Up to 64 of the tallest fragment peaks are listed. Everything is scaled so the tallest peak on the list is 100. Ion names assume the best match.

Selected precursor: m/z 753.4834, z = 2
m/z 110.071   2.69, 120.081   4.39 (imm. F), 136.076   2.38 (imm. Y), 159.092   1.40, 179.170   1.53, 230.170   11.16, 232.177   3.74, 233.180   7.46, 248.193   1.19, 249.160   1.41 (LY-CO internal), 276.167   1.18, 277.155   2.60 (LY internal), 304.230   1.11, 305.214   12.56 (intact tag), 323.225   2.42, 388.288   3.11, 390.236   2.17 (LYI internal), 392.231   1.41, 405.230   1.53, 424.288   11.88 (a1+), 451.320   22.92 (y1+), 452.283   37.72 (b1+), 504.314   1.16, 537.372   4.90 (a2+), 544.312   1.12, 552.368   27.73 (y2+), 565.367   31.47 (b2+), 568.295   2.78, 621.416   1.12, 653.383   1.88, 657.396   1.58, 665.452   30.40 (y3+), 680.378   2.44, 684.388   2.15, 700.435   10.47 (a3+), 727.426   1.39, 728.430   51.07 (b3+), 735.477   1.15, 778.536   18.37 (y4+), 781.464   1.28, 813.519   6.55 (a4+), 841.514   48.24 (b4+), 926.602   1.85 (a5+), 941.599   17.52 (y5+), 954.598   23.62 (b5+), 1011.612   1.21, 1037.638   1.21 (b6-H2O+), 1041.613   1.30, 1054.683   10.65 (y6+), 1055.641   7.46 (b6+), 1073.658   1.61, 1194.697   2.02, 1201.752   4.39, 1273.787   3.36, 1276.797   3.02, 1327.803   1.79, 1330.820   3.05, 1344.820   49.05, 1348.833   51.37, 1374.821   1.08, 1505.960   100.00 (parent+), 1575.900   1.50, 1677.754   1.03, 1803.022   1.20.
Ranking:
1. [TMTpro]-FLYIITK[TMTpro] (prob. 90%)
2. [TMTpro]-FLYLLTK[TMTpro] (prob. 10%)
Leucine and isoleucine cannot be told apart here.
Modifications: a TMTpro tag on the N-terminus and a TMTpro tag on K7
Monoisotopic mass: 1504.9514 Da
Precursor error: +0.5 ppm
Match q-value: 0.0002
Order not shown by the fragments: none

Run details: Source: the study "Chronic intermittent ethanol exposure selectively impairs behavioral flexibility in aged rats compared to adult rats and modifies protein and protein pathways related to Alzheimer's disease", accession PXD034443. The biological source of the sample is Rattus norvegicus. The sample: material: hippocampus; time: aged (70 weeks old at start); tmt mix: ethanol gavage and water gavage rats; fraction: 7. The digestion used trypsin. The spectra were recorded on Q Exactive HF.